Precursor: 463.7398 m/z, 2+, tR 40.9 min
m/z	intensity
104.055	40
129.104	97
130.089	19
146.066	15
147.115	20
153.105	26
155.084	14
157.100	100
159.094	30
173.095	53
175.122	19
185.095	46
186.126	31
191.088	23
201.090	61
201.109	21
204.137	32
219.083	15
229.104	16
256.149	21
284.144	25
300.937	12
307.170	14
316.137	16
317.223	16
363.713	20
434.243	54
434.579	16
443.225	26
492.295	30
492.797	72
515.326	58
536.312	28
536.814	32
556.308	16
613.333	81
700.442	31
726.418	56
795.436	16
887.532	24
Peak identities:
104.055,imm. M
130.089,y1-17
147.115,y1
191.088,a2
219.083,b2
795.436,y7
First choice: MSVAYLDK (90%)
Molecular formula: C41H67N9O13S
Calculated monoisotopic mass: 925.4579 Da
Mass error: +7.7 ppm
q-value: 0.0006
Protein: Probable septum site-determining protein MinC (minC, A0A291KD65)
Taxon: Brochothrix thermosphacta

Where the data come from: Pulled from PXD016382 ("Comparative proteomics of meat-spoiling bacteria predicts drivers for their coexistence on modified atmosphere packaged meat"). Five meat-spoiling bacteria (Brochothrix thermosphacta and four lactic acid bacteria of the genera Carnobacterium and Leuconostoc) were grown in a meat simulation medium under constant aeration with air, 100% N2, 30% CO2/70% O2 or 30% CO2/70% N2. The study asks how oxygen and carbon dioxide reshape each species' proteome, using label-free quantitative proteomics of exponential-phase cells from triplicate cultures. Sample conditions: material: bacterial cells; medium: meat simulation medium; time: exponential growth phase. For digestion, trypsin was used. Fragmentation by HCD; spectra measured on Q Exactive HF-X.